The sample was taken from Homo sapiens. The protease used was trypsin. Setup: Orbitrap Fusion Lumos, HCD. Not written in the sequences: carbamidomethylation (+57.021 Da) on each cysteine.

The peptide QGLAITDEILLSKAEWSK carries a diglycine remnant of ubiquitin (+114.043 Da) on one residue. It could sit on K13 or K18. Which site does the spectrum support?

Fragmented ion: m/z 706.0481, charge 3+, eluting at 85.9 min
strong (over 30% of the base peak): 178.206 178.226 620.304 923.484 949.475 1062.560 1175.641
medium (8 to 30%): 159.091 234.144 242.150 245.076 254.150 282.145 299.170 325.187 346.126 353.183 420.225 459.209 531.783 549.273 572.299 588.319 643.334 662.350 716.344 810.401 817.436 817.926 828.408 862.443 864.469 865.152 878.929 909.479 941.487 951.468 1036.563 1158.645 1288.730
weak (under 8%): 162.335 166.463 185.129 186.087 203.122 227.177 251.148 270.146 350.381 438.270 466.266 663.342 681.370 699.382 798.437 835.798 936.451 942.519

Putting the modification on K13 matches y2 at 234.144, y3 at 420.225 and y5 at 620.304; putting it on K18 does not. Modified at K13: QGLAITDEILLSK[GG]AEWSK.

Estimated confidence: 99%
Assignments: y2 (234.144), y3 (420.225), y4 (549.273), y5 (620.304), y6 (862.443), y7 (949.475), y8 (1062.560), y8 2+ (531.783), y9 (1175.641), y9 2+ (588.319), y10 (1288.730), y13 2+ (817.436), y15 2+ (909.479), b2 (186.087), b3 (299.170), b8 (828.408), b9 (941.487), b3-NH3 (282.145), b4-NH3 (353.183), b5-NH3 (466.266), b7-H2O (681.370), b8-H2O (810.401), b9-H2O (923.484), b10-H2O (1036.563), internal LA (185.129), internal IL (227.177), internal GLA (242.150), internal DE (245.076), internal TDE (346.126), internal ITDE (459.209), W immonium (159.091)